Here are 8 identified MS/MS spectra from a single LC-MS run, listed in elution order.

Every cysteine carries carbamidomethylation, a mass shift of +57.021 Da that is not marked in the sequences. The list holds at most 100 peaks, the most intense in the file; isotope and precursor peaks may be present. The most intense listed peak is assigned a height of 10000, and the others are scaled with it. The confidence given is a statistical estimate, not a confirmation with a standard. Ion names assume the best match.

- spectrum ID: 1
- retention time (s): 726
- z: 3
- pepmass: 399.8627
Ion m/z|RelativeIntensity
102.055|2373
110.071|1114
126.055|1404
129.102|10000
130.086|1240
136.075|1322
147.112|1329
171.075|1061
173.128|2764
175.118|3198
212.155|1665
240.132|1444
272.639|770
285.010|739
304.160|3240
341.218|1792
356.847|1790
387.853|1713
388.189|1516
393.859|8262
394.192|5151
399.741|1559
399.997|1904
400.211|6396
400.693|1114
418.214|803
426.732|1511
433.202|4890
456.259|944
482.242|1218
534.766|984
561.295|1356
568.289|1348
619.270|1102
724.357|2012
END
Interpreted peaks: [(175.118, "y1 +R"), (304.160, "y2 +E"), (433.202, "y3 +E"), (561.295, "y4 +K"), (724.357, "y5 +Y"), (426.732, "y6 2+ +K"), (534.766, "y8 2+ +SE"), (356.847, "y8 3+"), (272.639, "y4-NH3 2+"), (418.214, "y6-NH3 2+"), (482.242, "y7-H2O 2+"), (619.270, "b5-H2O"), (102.055, "a1"), (393.859, "p-H2O 3+"), (136.075, "imm(Y)"), (394.192, "p-H2O 3+ iso1")]
Assignment: ESEKYKEER - 99%
Mods: none | Molecular formula: C50H80N14O20 | Intensity explained: 49% | Bond coverage: 7 of 8 | Order not fixed by the main ion series: S2-E3

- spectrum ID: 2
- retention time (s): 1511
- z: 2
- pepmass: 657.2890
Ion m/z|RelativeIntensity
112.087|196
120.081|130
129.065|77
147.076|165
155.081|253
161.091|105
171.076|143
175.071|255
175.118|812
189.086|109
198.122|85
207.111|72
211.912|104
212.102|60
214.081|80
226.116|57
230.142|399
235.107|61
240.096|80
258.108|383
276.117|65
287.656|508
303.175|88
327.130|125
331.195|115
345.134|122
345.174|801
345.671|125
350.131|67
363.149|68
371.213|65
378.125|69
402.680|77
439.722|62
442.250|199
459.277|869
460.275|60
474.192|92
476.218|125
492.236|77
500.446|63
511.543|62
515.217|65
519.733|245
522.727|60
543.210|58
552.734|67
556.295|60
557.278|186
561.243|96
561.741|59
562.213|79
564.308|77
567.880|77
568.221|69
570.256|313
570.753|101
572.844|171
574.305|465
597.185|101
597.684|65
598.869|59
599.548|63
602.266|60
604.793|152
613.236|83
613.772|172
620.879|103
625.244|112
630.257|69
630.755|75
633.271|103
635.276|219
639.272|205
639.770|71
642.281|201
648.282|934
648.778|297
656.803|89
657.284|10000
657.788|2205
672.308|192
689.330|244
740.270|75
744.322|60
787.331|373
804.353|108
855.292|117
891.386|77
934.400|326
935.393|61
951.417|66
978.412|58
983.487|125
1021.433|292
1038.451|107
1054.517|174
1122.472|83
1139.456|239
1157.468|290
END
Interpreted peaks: [(175.118, "y1 +R"), (459.277, "y4 +AGR"), (574.305, "y5 +D"), (689.330, "y6 +D"), (345.174, "y6 2+"), (804.353, "y7 +D"), (402.680, "y7 2+"), (951.417, "y8 +F"), (476.218, "y8 2+"), (1038.451, "y9 +S"), (519.733, "y9 2+"), (570.256, "y10 2+ +T"), (613.772, "y11 2+ +S"), (175.071, "b2 +SS"), (276.117, "b3 +T"), (363.149, "b4 +S"), (625.244, "b6 +FD"), (740.270, "b7 +D"), (855.292, "b8 +D"), (1139.456, "b11 +AGR"), (371.213, "y3-NH3"), (442.250, "y4-NH3"), (556.295, "y5-H2O"), (557.278, "y5-NH3"), (672.308, "y6-NH3"), (787.331, "y7-NH3"), (934.400, "y8-NH3"), (1021.433, "y9-NH3"), (258.108, "b3-H2O"), (345.134, "b4-H2O"), (147.076, "a2"), (648.282, "p-H2O 2+"), (657.284, "p 2+"), (129.065, "internal-AG"), (161.091, "internal-ST-CO"), (171.076, "internal-ST-H2O"), (189.086, "internal-ST"), (207.111, "internal-SF-CO"), (235.107, "internal-SF"), (350.131, "internal-SFD"), (378.125, "internal-FDD"), (112.087, "imm(R-NH3)"), (120.081, "imm(F)"), (345.671, "y6 2+ iso1"), (460.275, "y4 iso1"), (570.753, "y10 2+ iso1"), (648.778, "p-H2O 2+ iso1"), (657.788, "p 2+ iso1"), (935.393, "y8-NH3 iso1")]
Assignment: SSTSFDDDAGRR - 99%
Mods: none | Molecular formula: C51H80N18O23 | Intensity explained: 80% | Bond coverage: 9 of 11 | Order not fixed by the main ion series: A9-R11

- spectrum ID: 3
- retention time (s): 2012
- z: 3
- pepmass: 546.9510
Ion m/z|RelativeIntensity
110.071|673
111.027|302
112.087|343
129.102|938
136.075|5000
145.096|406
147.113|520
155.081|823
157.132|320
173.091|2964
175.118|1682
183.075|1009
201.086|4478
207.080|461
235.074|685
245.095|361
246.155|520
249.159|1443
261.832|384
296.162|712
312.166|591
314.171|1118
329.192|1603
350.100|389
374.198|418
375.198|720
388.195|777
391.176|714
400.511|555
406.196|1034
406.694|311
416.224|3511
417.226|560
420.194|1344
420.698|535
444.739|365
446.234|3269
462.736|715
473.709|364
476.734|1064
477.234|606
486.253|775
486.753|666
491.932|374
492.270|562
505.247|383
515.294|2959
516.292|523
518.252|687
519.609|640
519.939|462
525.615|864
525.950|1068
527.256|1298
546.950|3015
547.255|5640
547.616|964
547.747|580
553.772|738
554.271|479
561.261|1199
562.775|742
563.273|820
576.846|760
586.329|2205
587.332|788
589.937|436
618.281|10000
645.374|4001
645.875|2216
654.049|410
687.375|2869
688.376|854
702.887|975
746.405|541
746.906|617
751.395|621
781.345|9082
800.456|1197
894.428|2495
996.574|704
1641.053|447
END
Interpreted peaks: [(175.118, "y1 +R"), (329.192, "y3 +PG"), (416.224, "y4 +S"), (515.294, "y5 +V"), (586.329, "y6 +A"), (687.375, "y7 +T"), (800.456, "y8 +L"), (996.574, "y10 +PV"), (576.846, "y11 2+ +R"), (645.374, "y12 2+ +H"), (702.887, "y13 2+ +D"), (746.405, "y14 2+ +S"), (235.074, "b2 +M(ox)S"), (350.100, "b3 +D"), (420.194, "b7 2+"), (476.734, "b8 2+ +L"), (527.256, "b9 2+ +T"), (562.775, "b10 2+ +A"), (312.166, "y3-NH3"), (518.252, "b9-H2O 2+"), (553.772, "b10-H2O 2+"), (207.080, "a2"), (525.615, "p-CH4SO 3+"), (546.950, "p 3+"), (110.071, "imm(H)"), (112.087, "imm(R-NH3)"), (417.226, "y4 iso1"), (420.698, "b7 2+ iso1"), (477.234, "b8 2+ iso1"), (516.292, "y5 iso1"), (525.950, "p-CH4SO 3+ iso1"), (554.271, "b10-H2O 2+ iso1"), (563.273, "b10 2+ iso1"), (587.332, "y6 iso1"), (645.875, "y12 2+ iso1"), (688.376, "y7 iso1"), (746.906, "y14 2+ iso1")]
Assignment: M(ox)SDHRPVLTAVSPGR - 99%
Mods: oxidation on M1 | Molecular formula: C68H115N23O22S | Intensity explained: 40% | Bond coverage: 12 of 14 | Order not fixed by the main ion series: P6-V7, P13-G14

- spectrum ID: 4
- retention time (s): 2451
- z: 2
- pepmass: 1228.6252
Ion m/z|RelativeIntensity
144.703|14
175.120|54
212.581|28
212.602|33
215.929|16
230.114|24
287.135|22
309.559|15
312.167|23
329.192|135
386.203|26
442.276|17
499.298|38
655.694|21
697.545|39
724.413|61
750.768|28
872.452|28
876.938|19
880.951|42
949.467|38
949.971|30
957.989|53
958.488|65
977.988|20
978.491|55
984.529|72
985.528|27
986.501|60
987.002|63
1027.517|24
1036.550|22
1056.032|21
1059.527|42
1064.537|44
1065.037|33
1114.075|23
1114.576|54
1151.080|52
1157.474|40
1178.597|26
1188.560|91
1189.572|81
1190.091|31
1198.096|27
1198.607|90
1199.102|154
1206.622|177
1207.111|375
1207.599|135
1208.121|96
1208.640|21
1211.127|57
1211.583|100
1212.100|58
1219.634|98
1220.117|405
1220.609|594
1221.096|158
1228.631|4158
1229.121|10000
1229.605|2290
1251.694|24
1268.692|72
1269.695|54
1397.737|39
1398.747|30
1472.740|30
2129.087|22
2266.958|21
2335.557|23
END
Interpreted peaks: [(175.120, "y1 +R"), (329.192, "y3 +PG"), (442.276, "y4 +L"), (499.298, "y5 +G"), (724.413, "y7 +PQ"), (984.529, "y9 +PY"), (1268.692, "y11 +QR"), (1397.737, "y12 +E"), (880.951, "y15 2+ +PHE"), (957.989, "y17 2+ +PG"), (986.501, "y18 2+ +G"), (1114.075, "y21 2+ +GVV"), (230.114, "b2 +TQ"), (287.135, "b3 +G"), (386.203, "b4 +V"), (1059.527, "b11"), (1188.560, "b12 +E"), (1472.740, "b14 +QR"), (1064.537, "b20 2+"), (312.167, "y3-NH3"), (872.452, "y15-NH3 2+"), (949.467, "y17-NH3 2+"), (977.988, "y18-NH3 2+"), (1027.517, "y19-NH3 2+"), (1056.032, "b20-NH3 2+"), (1219.634, "p-H2O 2+"), (1220.117, "p-NH3 2+"), (1228.631, "p 2+"), (949.971, "y17-NH3 2+ iso1"), (958.488, "y17 2+ iso1"), (985.528, "y9 iso1"), (987.002, "y18 2+ iso1"), (1065.037, "b20 2+ iso1"), (1114.576, "y21 2+ iso1"), (1189.572, "b12 iso1"), (1220.609, "p-NH3 2+ iso1"), (1221.096, "p-NH3 2+ iso2"), (1229.121, "p 2+ iso1"), (1229.605, "p 2+ iso2"), (1269.695, "y11 iso1"), (1398.747, "y12 iso1")]
Assignment: TQGVVGPGPHEEQRPYPQGLPGR - 99%
Mods: none | Molecular formula: C107H166N34O33 | Intensity explained: 91% | Bond coverage: 14 of 22 | Order not fixed by the main ion series: T1-Q2, P7-G8, P9-E11, Q13-R14, P15-Y16, P17-Q18, P21-G22

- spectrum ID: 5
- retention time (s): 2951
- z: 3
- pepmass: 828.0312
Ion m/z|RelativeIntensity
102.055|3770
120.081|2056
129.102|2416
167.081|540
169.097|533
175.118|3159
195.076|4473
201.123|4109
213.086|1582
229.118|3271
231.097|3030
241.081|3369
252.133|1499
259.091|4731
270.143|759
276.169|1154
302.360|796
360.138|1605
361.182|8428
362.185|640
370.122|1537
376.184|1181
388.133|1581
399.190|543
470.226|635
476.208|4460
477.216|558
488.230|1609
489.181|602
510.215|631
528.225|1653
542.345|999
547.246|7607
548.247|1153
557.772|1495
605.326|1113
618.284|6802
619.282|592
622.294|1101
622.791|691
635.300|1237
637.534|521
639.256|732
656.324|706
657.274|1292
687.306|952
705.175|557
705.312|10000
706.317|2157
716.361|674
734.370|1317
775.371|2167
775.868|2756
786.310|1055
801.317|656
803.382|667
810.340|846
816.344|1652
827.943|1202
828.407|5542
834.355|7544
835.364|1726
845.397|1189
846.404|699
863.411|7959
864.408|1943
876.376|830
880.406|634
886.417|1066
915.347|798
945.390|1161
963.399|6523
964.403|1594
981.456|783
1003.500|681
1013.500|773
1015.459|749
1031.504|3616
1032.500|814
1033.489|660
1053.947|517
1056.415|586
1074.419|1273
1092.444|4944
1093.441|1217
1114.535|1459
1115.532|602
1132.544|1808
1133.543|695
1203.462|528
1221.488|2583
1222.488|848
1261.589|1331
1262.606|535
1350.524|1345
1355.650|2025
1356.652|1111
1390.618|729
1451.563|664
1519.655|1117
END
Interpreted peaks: [(175.118, "y1 +R"), (361.182, "y3 +GE"), (476.208, "y4 +D"), (547.246, "y5 +A"), (618.284, "y6 +A"), (705.312, "y7 +S"), (834.355, "y8 +E"), (963.399, "y9 +E"), (1092.444, "y10 +E"), (1221.488, "y11 +E"), (1350.524, "y12 +E"), (1451.563, "y13 +T"), (810.340, "y15 2+ +PA"), (1053.947, "y19 2+"), (229.118, "b2 +DL"), (376.184, "b3 +F"), (605.326, "b5 +KT"), (734.370, "b6 +E"), (863.411, "b7 +E"), (1031.504, "b9 +PA"), (1132.544, "b10 +T"), (1261.589, "b11 +E"), (1390.618, "b12 +E"), (687.306, "y7-H2O"), (816.344, "y8-H2O"), (945.390, "y9-H2O"), (1074.419, "y10-H2O"), (1203.462, "y11-H2O"), (716.361, "b6-H2O"), (845.397, "b7-H2O"), (1013.500, "b9-H2O"), (1114.535, "b10-H2O"), (557.772, "b10-H2O 2+"), (622.294, "b11-H2O 2+"), (201.123, "a2"), (1003.500, "a9"), (169.097, "internal-PA"), (213.086, "internal-TE-H2O"), (231.097, "internal-TE"), (241.081, "internal-EE-H2O"), (252.133, "internal-PAT-H2O"), (259.091, "internal-EE"), (270.143, "internal-PAT"), (276.169, "internal-FK"), (360.138, "internal-TEE"), (370.122, "internal-EEE-H2O"), (388.133, "internal-EEE"), (399.190, "internal-EPAT"), (488.230, "internal-KTEE"), (489.181, "internal-TEEE"), (528.225, "internal-PATEE"), (657.274, "internal-PATEEE"), (102.055, "imm(E)"), (120.081, "imm(F)"), (362.185, "y3 iso1"), (477.216, "y4 iso1"), (548.247, "y5 iso1"), (619.282, "y6 iso1"), (622.791, "b11-H2O 2+ iso1"), (706.317, "y7 iso1"), (835.364, "y8 iso1"), (846.404, "b7-H2O iso1"), (864.408, "b7 iso1"), (964.403, "y9 iso1"), (1032.500, "b9 iso1"), (1033.489, "b9 iso2"), (1093.441, "y10 iso1"), (1115.532, "b10-H2O iso1"), (1133.543, "b10 iso1"), (1222.488, "y11 iso1"), (1262.606, "b11 iso1")]
Assignment: DLFKTEEPATEEEEESAADGER - 99%
Mods: none | Molecular formula: C102H156N26O46 | Intensity explained: 80% | Bond coverage: 17 of 21 | Order not fixed by the main ion series: D1-L2, K4-T5, P8-A9, G20-E21

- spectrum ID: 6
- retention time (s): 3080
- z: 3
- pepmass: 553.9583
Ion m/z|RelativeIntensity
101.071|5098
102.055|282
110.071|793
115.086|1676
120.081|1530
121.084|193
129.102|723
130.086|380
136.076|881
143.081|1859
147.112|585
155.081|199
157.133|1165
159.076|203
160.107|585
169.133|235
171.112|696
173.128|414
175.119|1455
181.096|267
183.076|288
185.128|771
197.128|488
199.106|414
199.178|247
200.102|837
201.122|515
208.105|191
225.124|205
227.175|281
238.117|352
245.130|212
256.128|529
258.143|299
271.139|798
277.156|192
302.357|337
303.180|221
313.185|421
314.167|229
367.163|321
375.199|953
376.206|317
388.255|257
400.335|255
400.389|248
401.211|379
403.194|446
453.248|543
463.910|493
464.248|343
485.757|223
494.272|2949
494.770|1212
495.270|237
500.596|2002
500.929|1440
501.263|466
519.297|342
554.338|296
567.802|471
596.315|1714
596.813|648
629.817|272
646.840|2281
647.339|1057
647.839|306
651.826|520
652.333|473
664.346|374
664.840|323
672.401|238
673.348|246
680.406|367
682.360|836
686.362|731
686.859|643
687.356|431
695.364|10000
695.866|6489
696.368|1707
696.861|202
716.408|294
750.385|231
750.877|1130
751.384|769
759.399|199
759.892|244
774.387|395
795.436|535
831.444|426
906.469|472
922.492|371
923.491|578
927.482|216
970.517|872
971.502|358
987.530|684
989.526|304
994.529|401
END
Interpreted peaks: [(175.119, "y1 +R"), (401.211, "y3 +PE"), (987.530, "y8"), (494.272, "y8 2+"), (567.802, "y9 2+ +F"), (596.315, "y10 2+ +G"), (646.840, "y11 2+ +T"), (695.364, "y12 2+ +P"), (463.910, "y12 3+"), (759.399, "y13 2+ +Q"), (143.081, "b2 +AA"), (271.139, "b3 +Q"), (314.167, "y5-NH3 2+"), (774.387, "y6-NH3"), (970.517, "y8-NH3"), (485.757, "y8-NH3 2+"), (686.362, "y12-H2O 2+"), (750.385, "y13-H2O 2+"), (750.877, "y13-NH3 2+"), (115.086, "a2"), (159.076, "internal-TG"), (169.133, "internal-PV-CO"), (171.112, "internal-PT-CO"), (181.096, "internal-PT-H2O"), (197.128, "internal-PV"), (199.106, "internal-PT"), (200.102, "internal-AQ"), (238.117, "internal-PTG-H2O"), (245.130, "internal-FP"), (256.128, "internal-PTG"), (403.194, "internal-PTGF"), (101.071, "imm(Q)"), (102.055, "imm(E)"), (120.081, "imm(F)"), (121.084, "imm(F) iso1"), (464.248, "y12 3+ iso1"), (494.770, "y8 2+ iso1"), (495.270, "y8 2+ iso2"), (596.813, "y10 2+ iso1"), (647.339, "y11 2+ iso1"), (647.839, "y11 2+ iso2"), (686.859, "y12-H2O 2+ iso1"), (687.356, "y12-H2O 2+ iso2"), (695.866, "y12 2+ iso1"), (696.368, "y12 2+ iso2"), (696.861, "y12 2+ iso3"), (751.384, "y13-NH3 2+ iso1"), (759.892, "y13 2+ iso1")]
Assignment: AAQPTGFPVFSRPER - 99%
Mods: none | Molecular formula: C75H114N22O21 | Intensity explained: 69% | Bond coverage: 8 of 14 | Order not fixed by the main ion series: P8-R12, P13-E14

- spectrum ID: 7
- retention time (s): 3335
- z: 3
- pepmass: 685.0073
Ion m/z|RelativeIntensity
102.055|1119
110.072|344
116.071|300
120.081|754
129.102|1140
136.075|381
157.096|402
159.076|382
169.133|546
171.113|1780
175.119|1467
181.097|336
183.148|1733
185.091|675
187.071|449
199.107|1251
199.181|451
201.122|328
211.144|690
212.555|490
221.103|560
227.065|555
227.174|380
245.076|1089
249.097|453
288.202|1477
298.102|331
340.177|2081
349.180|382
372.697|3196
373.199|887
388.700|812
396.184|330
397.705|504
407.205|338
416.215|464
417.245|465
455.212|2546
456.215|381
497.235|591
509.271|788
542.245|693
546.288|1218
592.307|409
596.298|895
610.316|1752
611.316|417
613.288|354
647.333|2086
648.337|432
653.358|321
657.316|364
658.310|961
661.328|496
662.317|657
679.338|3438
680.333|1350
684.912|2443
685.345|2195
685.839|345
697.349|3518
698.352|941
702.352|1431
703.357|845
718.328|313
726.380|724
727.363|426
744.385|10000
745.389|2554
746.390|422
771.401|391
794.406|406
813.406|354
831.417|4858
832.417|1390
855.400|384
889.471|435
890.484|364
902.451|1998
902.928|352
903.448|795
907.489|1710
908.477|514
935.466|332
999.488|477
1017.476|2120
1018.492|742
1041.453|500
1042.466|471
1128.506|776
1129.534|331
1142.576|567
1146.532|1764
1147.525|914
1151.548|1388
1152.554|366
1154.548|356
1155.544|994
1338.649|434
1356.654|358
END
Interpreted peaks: [(175.119, "y1 +R"), (288.202, "y2 +L"), (417.245, "y3 +E"), (546.288, "y4 +E"), (647.333, "y5 +T"), (744.385, "y6 +P"), (372.697, "y6 2+"), (831.417, "y7 +S"), (416.215, "y7 2+"), (902.451, "y8 +A"), (1017.476, "y9 +D"), (1146.532, "y10 +E"), (1356.654, "y12 +PI"), (199.107, "b2 +TP"), (497.235, "b5 +PSN"), (610.316, "b6 +L"), (697.349, "b7 +S"), (794.406, "b8 +P"), (907.489, "b9 +I"), (1151.548, "b11 +ED"), (726.380, "y6-H2O"), (727.363, "y6-NH3"), (813.406, "y7-H2O"), (407.205, "y7-H2O 2+"), (999.488, "y9-H2O"), (1128.506, "y10-H2O"), (1338.649, "y12-H2O"), (181.097, "b2-H2O"), (592.307, "b6-H2O"), (680.333, "b7-NH3"), (889.471, "b9-H2O"), (171.113, "a2"), (679.338, "p-NH3 3+"), (157.096, "internal-PS-CO"), (159.076, "internal-AS"), (183.148, "internal-PI-CO"), (185.091, "internal-PS"), (187.071, "internal-DA"), (201.122, "internal-LS"), (211.144, "internal-PI"), (227.065, "internal-ED-H2O"), (245.076, "internal-ED"), (396.184, "internal-PPSN"), (455.212, "internal-PIED"), (509.271, "internal-PPSNL"), (596.298, "internal-PPSNLS"), (613.288, "internal-PIEDAS"), (102.055, "imm(E)"), (373.199, "y6 2+ iso1"), (456.215, "internal-PIED iso1"), (611.316, "b6 iso1"), (648.337, "y5 iso1"), (698.352, "b7 iso1"), (745.389, "y6 iso1"), (746.390, "y6 iso2"), (832.417, "y7 iso1"), (890.484, "b9-H2O iso1"), (903.448, "y8 iso1"), (908.477, "b9 iso1"), (1018.492, "y9 iso1"), (1147.525, "y10 iso1"), (1152.554, "b11 iso1")]
Assignment: TPPSNLSPIEDASPTEELR - 98%
Mods: none | Molecular formula: C87H141N23O34 | Intensity explained: 75% | Bond coverage: 15 of 18 | Order not fixed by the main ion series: T1-P2, P3-N5

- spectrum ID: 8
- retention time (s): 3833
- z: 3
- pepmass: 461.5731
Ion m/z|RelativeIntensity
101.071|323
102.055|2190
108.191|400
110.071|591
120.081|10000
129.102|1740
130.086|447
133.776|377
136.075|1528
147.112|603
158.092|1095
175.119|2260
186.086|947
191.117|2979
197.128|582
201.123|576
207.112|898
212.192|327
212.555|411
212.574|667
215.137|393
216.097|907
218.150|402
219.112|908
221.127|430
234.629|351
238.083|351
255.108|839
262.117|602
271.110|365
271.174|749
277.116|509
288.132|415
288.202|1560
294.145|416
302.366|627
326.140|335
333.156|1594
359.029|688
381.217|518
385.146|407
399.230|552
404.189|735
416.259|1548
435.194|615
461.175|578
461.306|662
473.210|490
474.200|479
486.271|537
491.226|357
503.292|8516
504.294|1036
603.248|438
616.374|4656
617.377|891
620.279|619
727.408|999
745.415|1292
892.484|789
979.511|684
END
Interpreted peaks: [(175.119, "y1 +R"), (288.202, "y2 +L"), (416.259, "y3 +Q"), (503.292, "y4 +S"), (616.374, "y5 +L"), (745.415, "y6 +E"), (892.484, "y7 +F"), (979.511, "y8 +S"), (219.112, "b2 +AF"), (333.156, "b3 +N"), (404.189, "b4 +A"), (491.226, "b5 +S"), (158.092, "y1-NH3"), (271.174, "y2-NH3"), (399.230, "y3-NH3"), (486.271, "y4-NH3"), (727.408, "y6-H2O"), (473.210, "b5-H2O"), (474.200, "b5-NH3"), (620.279, "b6-H2O"), (191.117, "a2"), (186.086, "internal-NA"), (201.123, "internal-LS"), (216.097, "internal-SQ"), (262.117, "internal-FN"), (277.116, "internal-FE"), (101.071, "imm(Q)"), (102.055, "imm(E)"), (120.081, "imm(F)"), (504.294, "y4 iso1"), (617.377, "y5 iso1")]
Assignment: AFNASFELSQLR - 99%
Mods: none | Molecular formula: C62H95N17O19 | Intensity explained: 75% | Bond coverage: 10 of 11 | Order not fixed by the main ion series: A1-F2

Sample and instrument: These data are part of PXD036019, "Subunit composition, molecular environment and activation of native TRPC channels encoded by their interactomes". Species listed for the study: Mus musculus and Rattus norvegicus. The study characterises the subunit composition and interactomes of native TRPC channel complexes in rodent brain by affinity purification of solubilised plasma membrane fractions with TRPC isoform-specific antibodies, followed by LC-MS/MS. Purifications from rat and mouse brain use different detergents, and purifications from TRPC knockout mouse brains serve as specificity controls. Conditions of this sample: material: brain plasma membrane-enriched fraction; genotype: TRPC1 knockout; treatment: affinity purification with anti-TRPC1 antibodies (1A+1B); extract: solubilised in ComplexioLyte CL-91. For digestion, trypsin was used.